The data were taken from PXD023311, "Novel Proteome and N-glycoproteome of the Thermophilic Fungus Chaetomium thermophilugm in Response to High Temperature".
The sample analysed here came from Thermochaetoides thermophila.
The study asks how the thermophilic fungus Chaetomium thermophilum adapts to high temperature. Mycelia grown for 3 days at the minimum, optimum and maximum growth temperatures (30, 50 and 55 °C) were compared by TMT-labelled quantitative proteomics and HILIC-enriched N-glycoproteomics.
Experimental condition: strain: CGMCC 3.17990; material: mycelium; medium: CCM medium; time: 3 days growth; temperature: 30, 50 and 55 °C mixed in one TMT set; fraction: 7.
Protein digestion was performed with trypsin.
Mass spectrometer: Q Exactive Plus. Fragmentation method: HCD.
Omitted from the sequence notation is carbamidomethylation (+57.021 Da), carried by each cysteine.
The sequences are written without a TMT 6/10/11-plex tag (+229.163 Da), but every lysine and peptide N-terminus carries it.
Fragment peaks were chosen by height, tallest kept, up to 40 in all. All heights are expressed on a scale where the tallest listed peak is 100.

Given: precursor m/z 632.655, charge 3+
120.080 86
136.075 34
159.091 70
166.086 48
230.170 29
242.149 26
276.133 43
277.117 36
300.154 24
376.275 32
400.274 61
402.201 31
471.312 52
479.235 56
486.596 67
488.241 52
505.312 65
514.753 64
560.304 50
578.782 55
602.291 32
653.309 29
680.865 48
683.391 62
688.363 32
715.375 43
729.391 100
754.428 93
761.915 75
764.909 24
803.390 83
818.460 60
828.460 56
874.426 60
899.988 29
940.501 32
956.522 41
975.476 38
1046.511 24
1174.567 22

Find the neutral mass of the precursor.
Computed: 1894.943 Da. Method: (m/z − 1.00728) × 3.

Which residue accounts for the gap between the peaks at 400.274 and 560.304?
The observed gap, 160.030, agrees with the residue mass of cysteine (C) with carbamidomethylation, 160.031.

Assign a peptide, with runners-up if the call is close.
VACQDATAQMAILQF
Confidence in the match: 0.99

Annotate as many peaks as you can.
y1 +F (166.086), b2 +VA (400.274), b3 +C (560.304), b4 +Q (688.363), b5 +D (803.390), b6 +A (874.426), b7 +T (975.476), b8 +A (1046.511), b9 +Q (1174.567), y2-18 (276.133), y2-17 (277.117), Imm-F (120.080), intact tag (230.170)

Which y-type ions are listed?
y1.

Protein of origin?
Aconitate hydratase, mitochondrial (CTHT_0048840, G0SB45, Chaetomium thermophilum), residues 102 to 116.

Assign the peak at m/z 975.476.
m/z 975.476 = b7; the first 7 residues (VACQDAT), charge 1+.

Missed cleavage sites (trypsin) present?
There are none.